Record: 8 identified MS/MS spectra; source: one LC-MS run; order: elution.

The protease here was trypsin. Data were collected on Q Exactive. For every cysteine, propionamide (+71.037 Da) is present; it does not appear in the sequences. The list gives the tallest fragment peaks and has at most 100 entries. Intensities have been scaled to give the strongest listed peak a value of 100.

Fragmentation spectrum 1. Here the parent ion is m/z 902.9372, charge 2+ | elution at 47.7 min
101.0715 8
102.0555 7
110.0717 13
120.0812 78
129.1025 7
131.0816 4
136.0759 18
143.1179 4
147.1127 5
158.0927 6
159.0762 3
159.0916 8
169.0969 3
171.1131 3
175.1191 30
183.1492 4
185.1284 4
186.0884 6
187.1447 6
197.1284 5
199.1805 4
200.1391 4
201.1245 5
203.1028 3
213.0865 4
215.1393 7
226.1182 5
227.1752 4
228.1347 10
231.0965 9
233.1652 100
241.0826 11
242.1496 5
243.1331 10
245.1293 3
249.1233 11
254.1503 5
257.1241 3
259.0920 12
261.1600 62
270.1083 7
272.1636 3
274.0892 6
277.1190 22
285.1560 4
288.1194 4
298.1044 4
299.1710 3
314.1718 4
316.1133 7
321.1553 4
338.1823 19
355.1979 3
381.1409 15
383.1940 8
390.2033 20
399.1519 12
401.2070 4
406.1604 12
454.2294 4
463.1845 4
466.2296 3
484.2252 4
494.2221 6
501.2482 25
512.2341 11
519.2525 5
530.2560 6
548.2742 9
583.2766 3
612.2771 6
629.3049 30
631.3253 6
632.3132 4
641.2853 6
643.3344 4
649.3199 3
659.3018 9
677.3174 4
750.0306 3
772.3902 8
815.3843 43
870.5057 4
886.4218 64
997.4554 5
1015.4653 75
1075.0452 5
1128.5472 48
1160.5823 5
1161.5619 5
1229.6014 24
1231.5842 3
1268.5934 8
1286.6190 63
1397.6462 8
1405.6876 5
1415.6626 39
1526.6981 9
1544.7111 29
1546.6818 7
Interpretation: LFEEGTLEAWQYYR, 99%
Elemental formula: C85H117N19O25
Matched intensity: 79%
Bond coverage: 12 of 13
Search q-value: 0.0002
Ions assigned:
imm Q 101.0715
imm E 102.0555
imm F 120.0812
internal-GT-CO 131.0816
imm Y 136.0759
y1-NH3 158.0927
internal-GT 159.0762
imm W 159.0916
y1 175.1191
internal-TL-CO 187.1447
internal-TL-H2O 197.1284
internal-TL 215.1393
internal-EE-CO 231.0965
a2 233.1652
internal-EE-H2O 241.0826
internal-LE 243.1331
internal-FE-CO 249.1233
internal-GTL-H2O 254.1503
internal-EE 259.0920
b2 261.1600
internal-EGT-H2O 270.1083
internal-GTL 272.1636
internal-FE 277.1190
internal-EGT 288.1194
internal-EEG-H2O 298.1044
internal-LEA 314.1718
internal-EEG 316.1133
y2-NH3 321.1553
y2 338.1823
b3 390.2033
internal-EGTL 401.2070
internal-FEE 406.1604
internal-FEEG 463.1845
y3-NH3 484.2252
y3 501.2482
y4-NH3 612.2771
y4 629.3049
a6 649.3199
b6-H2O 659.3018
b6 677.3174
b7-H2O 772.3902
y5 815.3843
y6 886.4218
y7-H2O 997.4554
y7 1015.4653
y8 1128.5472
y9 1229.6014
y10 1286.6190
y11-H2O 1397.6462
y11 1415.6626
y12-H2O 1526.6981
y12 1544.7111

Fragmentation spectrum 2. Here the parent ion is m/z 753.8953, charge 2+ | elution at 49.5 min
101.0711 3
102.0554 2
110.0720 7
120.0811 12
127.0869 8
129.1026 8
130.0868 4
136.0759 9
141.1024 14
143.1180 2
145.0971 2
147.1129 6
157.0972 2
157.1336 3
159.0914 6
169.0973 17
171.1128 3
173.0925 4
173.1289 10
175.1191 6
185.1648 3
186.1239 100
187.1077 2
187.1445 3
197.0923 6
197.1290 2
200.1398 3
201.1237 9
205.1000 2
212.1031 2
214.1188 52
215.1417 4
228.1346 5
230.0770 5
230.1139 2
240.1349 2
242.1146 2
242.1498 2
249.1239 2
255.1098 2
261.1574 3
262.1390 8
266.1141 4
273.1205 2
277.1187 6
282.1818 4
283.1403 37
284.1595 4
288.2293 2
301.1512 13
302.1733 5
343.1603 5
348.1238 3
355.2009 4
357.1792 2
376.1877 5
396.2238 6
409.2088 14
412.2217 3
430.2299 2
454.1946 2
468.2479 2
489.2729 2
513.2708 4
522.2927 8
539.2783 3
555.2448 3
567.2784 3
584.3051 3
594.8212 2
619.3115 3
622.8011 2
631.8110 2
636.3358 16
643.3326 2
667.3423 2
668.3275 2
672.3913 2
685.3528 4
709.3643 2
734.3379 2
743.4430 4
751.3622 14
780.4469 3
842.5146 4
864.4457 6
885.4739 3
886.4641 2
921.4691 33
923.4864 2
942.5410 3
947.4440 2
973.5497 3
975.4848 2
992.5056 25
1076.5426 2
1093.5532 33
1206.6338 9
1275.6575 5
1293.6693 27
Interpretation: NVSLTAGIDNLFDK, 99%
Elemental formula: C66H107N17O23
Matched intensity: 75%
Bond coverage: 12 of 13
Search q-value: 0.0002
Ions assigned:
imm F 120.0811
y1-H2O 129.1026
y1-NH3 130.0868
internal-GI-CO 143.1180
internal-TA-CO 145.0971
y1 147.1129
internal-VS-H2O 169.0973
internal-GI 171.1128
internal-TA 173.0925
internal-SL-CO 173.1289
a2 186.1239
internal-VS 187.1077
b2-NH3 197.0923
internal-NL-CO 200.1398
internal-SL 201.1237
internal-TAG-H2O 212.1031
b2 214.1188
internal-NL 228.1346
internal-DN 230.0770
internal-TAG 230.1139
internal-AGI 242.1498
internal-LF 261.1574
y2 262.1390
b3-H2O 283.1403
internal-SLT-H2O 284.1595
b3 301.1512
internal-SLT 302.1733
internal-IDN 343.1603
internal-AGID 357.1792
internal-LFD 376.1877
b4-H2O 396.2238
y3 409.2088
y4 522.2927
y11-H2O++ 594.8212
y5-NH3 619.3115
y5 636.3358
y6-NH3 734.3379
y6 751.3622
y7 864.4457
y8 921.4691
y9-NH3 975.4848
y9 992.5056
y10 1093.5532
y11 1206.6338
y12-H2O 1275.6575
y12 1293.6693

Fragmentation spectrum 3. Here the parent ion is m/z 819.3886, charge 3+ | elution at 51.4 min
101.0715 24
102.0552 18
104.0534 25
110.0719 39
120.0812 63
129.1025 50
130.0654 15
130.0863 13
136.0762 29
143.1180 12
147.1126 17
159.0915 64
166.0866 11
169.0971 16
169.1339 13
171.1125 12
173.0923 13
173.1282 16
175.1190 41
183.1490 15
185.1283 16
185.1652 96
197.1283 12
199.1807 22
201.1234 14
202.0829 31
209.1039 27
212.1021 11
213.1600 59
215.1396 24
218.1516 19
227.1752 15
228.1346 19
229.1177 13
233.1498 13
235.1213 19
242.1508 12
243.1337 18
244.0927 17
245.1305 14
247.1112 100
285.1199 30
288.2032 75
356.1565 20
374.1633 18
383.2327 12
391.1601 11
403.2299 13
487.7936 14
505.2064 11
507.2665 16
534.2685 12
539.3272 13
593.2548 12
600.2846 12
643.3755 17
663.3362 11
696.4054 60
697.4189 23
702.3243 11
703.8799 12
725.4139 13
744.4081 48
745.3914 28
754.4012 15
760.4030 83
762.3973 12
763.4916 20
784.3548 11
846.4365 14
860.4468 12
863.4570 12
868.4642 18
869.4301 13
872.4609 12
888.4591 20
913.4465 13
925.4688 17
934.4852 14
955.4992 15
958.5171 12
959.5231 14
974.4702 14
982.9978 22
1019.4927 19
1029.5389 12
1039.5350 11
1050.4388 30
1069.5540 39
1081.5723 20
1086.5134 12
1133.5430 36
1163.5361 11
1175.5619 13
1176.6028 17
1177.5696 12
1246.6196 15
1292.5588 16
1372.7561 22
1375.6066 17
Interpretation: NSTAMLTTFNEINM[Oxidation]QPIMDLR, 85%; or NSTAMLTTFNEINMQPIM[Oxidation]DLR, 5%
The peaks do not settle the modification site.
Elemental formula: C103H170N28O35S3
Matched intensity: 26%
Bond coverage: 13 of 20
Ions assigned (top candidate):
imm Q 101.0715
imm E 102.0552
imm M 104.0534
imm F 120.0812
y1 175.1190
b2 202.0829
b3-H2O 285.1199
y2 288.2032
b4-H2O 356.1565
b4 374.1633
internal-FNE 391.1601
y3 403.2299
b5 505.2064
y4 534.2685
b6-H2O 600.2846
b7-NH3 702.3243
y6 744.4081
y14++ 869.4301
y7 872.4609
y8-CH4SO 955.4992
y8 1019.4927
y9 1133.5430
y10 1246.6196

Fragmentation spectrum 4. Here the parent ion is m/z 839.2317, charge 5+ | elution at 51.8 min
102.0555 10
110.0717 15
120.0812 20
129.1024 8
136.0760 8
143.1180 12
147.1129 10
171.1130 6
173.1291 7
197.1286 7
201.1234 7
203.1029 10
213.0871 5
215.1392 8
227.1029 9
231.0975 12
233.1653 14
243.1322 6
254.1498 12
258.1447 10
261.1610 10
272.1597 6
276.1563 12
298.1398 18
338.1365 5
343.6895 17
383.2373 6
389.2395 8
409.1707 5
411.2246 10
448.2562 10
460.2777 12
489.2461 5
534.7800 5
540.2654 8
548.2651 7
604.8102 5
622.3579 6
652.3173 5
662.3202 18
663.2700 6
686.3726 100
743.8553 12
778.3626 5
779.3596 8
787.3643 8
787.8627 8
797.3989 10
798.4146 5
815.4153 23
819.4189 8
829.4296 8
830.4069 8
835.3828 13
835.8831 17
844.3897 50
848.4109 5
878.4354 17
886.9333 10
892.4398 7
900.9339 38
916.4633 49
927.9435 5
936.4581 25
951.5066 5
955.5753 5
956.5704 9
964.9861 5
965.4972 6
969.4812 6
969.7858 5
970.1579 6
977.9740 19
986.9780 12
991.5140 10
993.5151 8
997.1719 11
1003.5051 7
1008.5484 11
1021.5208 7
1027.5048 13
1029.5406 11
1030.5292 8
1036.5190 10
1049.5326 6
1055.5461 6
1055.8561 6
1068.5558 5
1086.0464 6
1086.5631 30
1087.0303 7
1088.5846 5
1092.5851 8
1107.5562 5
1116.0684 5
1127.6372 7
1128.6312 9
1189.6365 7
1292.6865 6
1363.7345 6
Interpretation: LFNNKPDEHLDYSNIATVVFSHPPIGTVGLTEPEAIEK, 99%
Elemental formula: C190H291N47O60
Matched intensity: 73%
Bond coverage: 24 of 37
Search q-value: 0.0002
Ions assigned:
imm E 102.0555
imm H 110.0717
imm F 120.0812
y1-H2O 129.1024
imm Y 136.0760
internal-IG-CO 143.1180
y1 147.1129
internal-IG 171.1130
internal-TV-CO 173.1291
internal-LT-H2O 197.1286
internal-TV 201.1234
internal-TE-CO 203.1029
internal-PD 213.0871
internal-LT 215.1392
internal-EP 227.1029
internal-TE 231.0975
a2 233.1653
internal-IE 243.1322
internal-ATV-H2O 254.1498
y2-H2O 258.1447
b2 261.1610
internal-ATV 272.1597
y2 276.1563
internal-PEA 298.1398
y6++ 343.6895
y3 389.2395
internal-PEAI 411.2246
y4 460.2777
b4 489.2461
y10-H2O++ 534.7800
internal-PEAIE 540.2654
b9++ 548.2651
b10++ 604.8102
b11++ 662.3202
y6 686.3726
b12++ 743.8553
b13-H2O++ 778.3626
b13++ 787.3643
b13++ isotope 787.8627
y7-H2O 797.3989
y7 815.4153
b7 829.4296
b14-H2O++ 835.3828
b14-NH3++ 835.8831
b14++ 844.3897
b15++ 900.9339
y8 916.4633
b16-NH3++ 927.9435
b16++ 936.4581
b26+++ 969.4812
b17-H2O++ 977.9740
b17++ 986.9780
b18-H2O++ 1027.5048
y9 1029.5406
b18++ 1036.5190
y10-H2O 1068.5558
b19++ 1086.0464
y10 1086.5631

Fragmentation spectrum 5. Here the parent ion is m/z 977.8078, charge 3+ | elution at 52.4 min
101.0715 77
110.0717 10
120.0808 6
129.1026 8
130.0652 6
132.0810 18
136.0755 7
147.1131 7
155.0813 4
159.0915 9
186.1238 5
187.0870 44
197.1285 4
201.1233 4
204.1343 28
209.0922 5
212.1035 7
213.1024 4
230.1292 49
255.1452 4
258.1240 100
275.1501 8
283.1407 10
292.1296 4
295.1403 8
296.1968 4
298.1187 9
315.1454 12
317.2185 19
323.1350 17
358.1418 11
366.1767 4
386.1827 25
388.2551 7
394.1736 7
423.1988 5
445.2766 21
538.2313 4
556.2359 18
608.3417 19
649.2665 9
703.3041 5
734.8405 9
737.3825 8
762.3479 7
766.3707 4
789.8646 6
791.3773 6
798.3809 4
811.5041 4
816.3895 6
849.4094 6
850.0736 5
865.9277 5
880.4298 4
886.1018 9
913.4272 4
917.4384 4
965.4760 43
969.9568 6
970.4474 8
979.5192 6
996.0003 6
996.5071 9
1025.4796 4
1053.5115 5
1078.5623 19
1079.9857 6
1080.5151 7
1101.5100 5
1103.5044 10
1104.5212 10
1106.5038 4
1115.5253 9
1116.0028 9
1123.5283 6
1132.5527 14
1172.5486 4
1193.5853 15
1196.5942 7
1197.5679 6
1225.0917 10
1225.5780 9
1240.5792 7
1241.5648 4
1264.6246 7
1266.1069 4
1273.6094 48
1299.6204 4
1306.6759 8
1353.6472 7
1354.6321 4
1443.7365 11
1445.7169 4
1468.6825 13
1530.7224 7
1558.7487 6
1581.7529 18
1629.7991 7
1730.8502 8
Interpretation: AWQPGGAGTDFLTADHLDLPMEYGAIGK, 99%
Elemental formula: C132H195N33O41S
Matched intensity: 62%
Bond coverage: 21 of 27
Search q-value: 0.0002
Ions assigned:
imm Q 101.0715
imm H 110.0717
imm F 120.0808
y1-H2O 129.1026
imm Y 136.0755
y1 147.1131
internal-PG 155.0813
imm W 159.0915
y2-H2O 186.1238
y2 204.1343
internal-PGG 212.1035
a2 230.1292
b2 258.1240
internal-QPG 283.1407
internal-YGA 292.1296
internal-WQ 315.1454
y3 317.2185
internal-PME 358.1418
internal-DHL 366.1767
b3 386.1827
y4 388.2551
y5 445.2766
y6 608.3417
internal-PMEYGA 649.2665
y7 737.3825
y25+++ 849.4094
y16++ 865.9277
y9 965.4760
y18++ 996.0003
y18++ isotope 996.5071
y19++ 1053.5115
y10 1078.5623
y21++ 1132.5527
y11 1193.5853
y24++ 1225.0917
y25-H2O++ 1264.6246
y25++ 1273.6094
y12 1306.6759
y13 1443.7365
y14 1558.7487
y15 1629.7991
y16 1730.8502

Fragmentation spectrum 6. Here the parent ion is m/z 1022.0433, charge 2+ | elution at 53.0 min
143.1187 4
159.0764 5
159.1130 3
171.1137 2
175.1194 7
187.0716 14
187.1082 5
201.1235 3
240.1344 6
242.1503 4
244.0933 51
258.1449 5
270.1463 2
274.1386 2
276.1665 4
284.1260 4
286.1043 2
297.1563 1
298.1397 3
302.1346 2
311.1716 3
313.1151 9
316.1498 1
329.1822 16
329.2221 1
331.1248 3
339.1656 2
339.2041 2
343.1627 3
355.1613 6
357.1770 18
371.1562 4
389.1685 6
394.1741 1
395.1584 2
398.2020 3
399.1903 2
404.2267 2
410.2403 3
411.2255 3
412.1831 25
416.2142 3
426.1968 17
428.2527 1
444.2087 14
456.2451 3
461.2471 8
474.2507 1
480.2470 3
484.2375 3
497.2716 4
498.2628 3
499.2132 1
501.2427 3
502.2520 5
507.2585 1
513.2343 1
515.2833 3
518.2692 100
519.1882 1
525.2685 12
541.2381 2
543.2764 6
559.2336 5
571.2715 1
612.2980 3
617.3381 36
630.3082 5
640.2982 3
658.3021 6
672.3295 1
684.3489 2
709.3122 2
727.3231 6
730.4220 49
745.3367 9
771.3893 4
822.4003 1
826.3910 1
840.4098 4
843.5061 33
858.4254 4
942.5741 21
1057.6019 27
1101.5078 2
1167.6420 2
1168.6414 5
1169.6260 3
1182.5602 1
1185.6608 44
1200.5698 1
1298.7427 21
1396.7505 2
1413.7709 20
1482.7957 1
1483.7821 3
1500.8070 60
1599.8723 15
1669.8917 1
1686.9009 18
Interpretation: DAGLSVSDIQDVILVGGQTR, 99%
Elemental formula: C86H147N25O32
Matched intensity: 85%
Bond coverage: 18 of 19
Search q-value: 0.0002
Ions assigned:
internal-GL-CO 143.1187
a2 159.0764
internal-SV-CO 159.1130
internal-GL 171.1137
y1 175.1194
b2 187.0716
internal-SV 187.1082
internal-LS 201.1235
internal-GLS-H2O 240.1344
internal-IQ 242.1503
b3 244.0933
internal-GLS 258.1449
internal-SVS 274.1386
y2 276.1665
internal-VSD-H2O 284.1260
internal-SDI-H2O 298.1397
internal-VSD 302.1346
internal-SDI 316.1498
a4 329.1822
b4-H2O 339.1656
internal-QDV 343.1627
b4 357.1770
internal-SVSD 389.1685
y3 404.2267
a5 416.2142
b5-H2O 426.1968
b5 444.2087
internal-IQDV 456.2451
y4 461.2471
y5-NH3 501.2427
a6 515.2833
y5 518.2692
b6-H2O 525.2685
b6 543.2764
b7-H2O 612.2980
y6 617.3381
b7 630.3082
b8-H2O 727.3231
y7 730.4220
b8 745.3367
b9-H2O 840.4098
y8 843.5061
b9 858.4254
y9 942.5741
y10 1057.6019
b11 1101.5078
y11-H2O 1167.6420
y11-NH3 1168.6414
b12-H2O 1182.5602
y11 1185.6608
b12 1200.5698
y12 1298.7427
y13-NH3 1396.7505
y13 1413.7709
y14-H2O 1482.7957
y14-NH3 1483.7821
y14 1500.8070
y15 1599.8723
y16-NH3 1669.8917
y16 1686.9009

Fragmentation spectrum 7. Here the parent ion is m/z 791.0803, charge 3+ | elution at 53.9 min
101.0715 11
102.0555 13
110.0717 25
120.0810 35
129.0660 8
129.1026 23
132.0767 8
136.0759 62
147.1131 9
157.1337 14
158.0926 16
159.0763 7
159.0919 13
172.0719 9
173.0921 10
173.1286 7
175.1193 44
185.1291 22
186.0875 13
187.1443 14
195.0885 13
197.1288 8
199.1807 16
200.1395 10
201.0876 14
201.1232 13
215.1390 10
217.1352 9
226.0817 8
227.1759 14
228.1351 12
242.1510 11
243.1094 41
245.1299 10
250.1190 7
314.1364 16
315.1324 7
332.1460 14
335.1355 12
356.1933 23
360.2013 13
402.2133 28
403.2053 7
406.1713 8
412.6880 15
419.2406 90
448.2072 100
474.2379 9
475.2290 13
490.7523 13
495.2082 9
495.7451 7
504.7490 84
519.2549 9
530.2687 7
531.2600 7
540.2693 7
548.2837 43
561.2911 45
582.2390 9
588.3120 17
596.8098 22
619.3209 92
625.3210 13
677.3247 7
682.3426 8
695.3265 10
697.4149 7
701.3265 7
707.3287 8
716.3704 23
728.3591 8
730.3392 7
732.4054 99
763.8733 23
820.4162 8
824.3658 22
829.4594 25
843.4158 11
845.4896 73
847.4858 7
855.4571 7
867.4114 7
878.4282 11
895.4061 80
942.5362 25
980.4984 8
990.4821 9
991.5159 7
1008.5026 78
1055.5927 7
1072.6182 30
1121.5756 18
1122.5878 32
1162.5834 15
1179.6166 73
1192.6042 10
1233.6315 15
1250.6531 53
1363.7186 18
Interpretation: GHHYSLEALLAGNYLLAEPFR, 99%
Elemental formula: C110H163N29O30
Matched intensity: 72%
Bond coverage: 18 of 20
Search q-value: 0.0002
Ions assigned:
internal-AG-CO 101.0715
imm E 102.0555
imm H 110.0717
imm F 120.0810
internal-AG 129.0660
imm Y 136.0759
internal-AL-CO 157.1337
y1-NH3 158.0926
internal-GN 172.0719
internal-EA-CO 173.0921
internal-SL-CO 173.1286
y1 175.1193
internal-AL 185.1291
b2 195.0885
internal-LL-CO 199.1807
internal-EA 201.0876
internal-SL 201.1232
internal-PF-CO 217.1352
internal-LL 227.1759
internal-LAG 242.1510
internal-PF 245.1299
b3-H2O 314.1364
b3 332.1460
internal-GNY 335.1355
y3-NH3 402.2133
internal-AGNY 406.1713
b7++ 412.6880
y3 419.2406
b8++ 448.2072
b4 495.2082
b9-H2O++ 495.7451
b9++ 504.7490
y4-H2O 530.2687
y4-NH3 531.2600
y4 548.2837
b10++ 561.2911
b5 582.2390
b11++ 596.8098
y5 619.3209
b12++ 625.3210
b13++ 682.3426
b6 695.3265
y6 732.4054
b14++ 763.8733
b15++ 820.4162
b7 824.3658
y7 845.4896
a8 867.4114
b8 895.4061
b9-H2O 990.4821
b10 1121.5756
y9 1122.5878
y10-NH3 1162.5834
y10 1179.6166
b11 1192.6042
y11-NH3 1233.6315
y11 1250.6531
Further peaks fit a co-eluting peptide: NQILNLTTDNANILLQIDNAR/3 at m/z 789.76, with b2 243.1094, b3 356.1933, y3 360.2013, y4 475.2290, y5 588.3120, y6 716.3704, y7 829.4594, y8 942.5362

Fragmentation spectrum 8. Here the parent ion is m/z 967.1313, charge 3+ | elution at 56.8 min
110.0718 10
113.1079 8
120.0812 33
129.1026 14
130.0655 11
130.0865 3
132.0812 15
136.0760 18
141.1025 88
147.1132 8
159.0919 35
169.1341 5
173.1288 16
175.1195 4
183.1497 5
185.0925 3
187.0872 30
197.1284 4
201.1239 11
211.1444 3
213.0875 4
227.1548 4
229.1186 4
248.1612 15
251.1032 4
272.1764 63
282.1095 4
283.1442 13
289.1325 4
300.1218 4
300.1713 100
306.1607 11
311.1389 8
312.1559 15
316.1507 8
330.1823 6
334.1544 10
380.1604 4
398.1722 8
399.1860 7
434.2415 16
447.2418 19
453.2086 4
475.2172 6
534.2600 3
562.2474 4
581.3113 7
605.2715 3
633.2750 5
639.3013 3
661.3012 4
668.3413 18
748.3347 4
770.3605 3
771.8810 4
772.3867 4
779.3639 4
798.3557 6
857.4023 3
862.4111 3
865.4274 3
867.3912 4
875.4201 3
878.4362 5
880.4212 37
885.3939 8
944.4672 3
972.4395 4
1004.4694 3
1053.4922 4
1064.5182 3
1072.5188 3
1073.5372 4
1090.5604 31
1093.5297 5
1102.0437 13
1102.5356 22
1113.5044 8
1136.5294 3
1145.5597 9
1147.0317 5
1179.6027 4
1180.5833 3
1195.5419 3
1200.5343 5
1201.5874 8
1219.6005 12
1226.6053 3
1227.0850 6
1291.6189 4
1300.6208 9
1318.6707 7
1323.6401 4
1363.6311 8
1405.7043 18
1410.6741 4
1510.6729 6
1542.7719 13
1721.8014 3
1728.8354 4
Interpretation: LWFYSPVDYWHSVEPLPDSFWTK, 99%
Elemental formula: C144H187N29O36
Matched intensity: 70%
Bond coverage: 17 of 22
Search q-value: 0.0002
Ions assigned:
imm H 110.0718
imm F 120.0812
y1-H2O 129.1026
y1-NH3 130.0865
imm Y 136.0760
y1 147.1132
imm W 159.0919
internal-PV-CO 169.1341
internal-PL-CO 183.1497
internal-SP 185.0925
internal-PV 197.1284
internal-VE-CO 201.1239
internal-PL 211.1444
internal-PD 213.0875
internal-VE 229.1186
y2 248.1612
internal-YS 251.1032
a2 272.1764
internal-PDS-H2O 282.1095
internal-FY-CO 283.1442
internal-PDS 300.1218
b2 300.1713
internal-WF-CO 306.1607
internal-FY 311.1389
internal-PVD 312.1559
internal-SVE 316.1507
internal-WF 334.1544
internal-FYS-H2O 380.1604
internal-FYS 398.1722
internal-SPVD 399.1860
y3 434.2415
b3 447.2418
internal-HSVE 453.2086
internal-PVDY 475.2172
y4 581.3113
internal-PVDYW 661.3012
y5 668.3413
y13++ 771.8810
y13++ isotope 772.3867
internal-PVDYWH 798.3557
y7-H2O 862.4111
y7 880.4212
y17++ 1053.4922
y9-NH3 1073.5372
y9 1090.5604
y18-NH3++ 1093.5297
y18++ 1102.0437
y18++ isotope 1102.5356
y19-H2O++ 1136.5294
y19++ 1145.5597
y10-H2O 1201.5874
y10 1219.6005
y20++ 1227.0850
y21-H2O++ 1291.6189
y21++ 1300.6208
y11 1318.6707
y12 1405.7043
y13 1542.7719
y14 1728.8354